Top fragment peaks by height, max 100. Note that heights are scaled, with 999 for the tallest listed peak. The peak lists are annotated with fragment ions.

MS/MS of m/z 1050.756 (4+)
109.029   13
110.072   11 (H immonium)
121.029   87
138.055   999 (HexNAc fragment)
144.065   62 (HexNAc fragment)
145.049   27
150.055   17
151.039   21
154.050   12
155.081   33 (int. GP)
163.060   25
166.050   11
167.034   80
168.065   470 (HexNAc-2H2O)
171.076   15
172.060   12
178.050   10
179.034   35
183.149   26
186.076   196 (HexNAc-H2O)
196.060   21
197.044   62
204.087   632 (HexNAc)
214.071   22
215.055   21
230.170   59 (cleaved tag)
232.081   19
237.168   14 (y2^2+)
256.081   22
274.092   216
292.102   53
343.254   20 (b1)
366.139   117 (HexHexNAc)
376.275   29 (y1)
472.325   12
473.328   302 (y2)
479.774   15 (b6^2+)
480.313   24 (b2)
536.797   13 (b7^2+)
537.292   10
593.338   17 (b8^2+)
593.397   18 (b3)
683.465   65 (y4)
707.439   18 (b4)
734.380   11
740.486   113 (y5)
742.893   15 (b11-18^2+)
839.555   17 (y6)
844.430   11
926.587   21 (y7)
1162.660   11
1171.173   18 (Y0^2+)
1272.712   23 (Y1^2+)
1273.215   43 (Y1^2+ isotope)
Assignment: [TMT6plex]-LHINHNNLTESVGPLPK[TMT6plex] carrying about 1858 Da of N-glycan of unsettled composition, taking the precursor as the M+1 isotope peak (0.90)
Precursor neutral mass: 4198.995 Da

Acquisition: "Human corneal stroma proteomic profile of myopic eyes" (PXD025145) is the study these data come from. The specimen is from Homo sapiens. Sample details: run type: fraction series; material: corneal stroma tissue (surgical lenticule); clinical group: myopia; tmt channels: low myopia (3 pools) and high myopia (3 pools); fraction: fraction 8. The digest was prepared with trypsin. How were the spectra acquired? On Q Exactive, using HCD.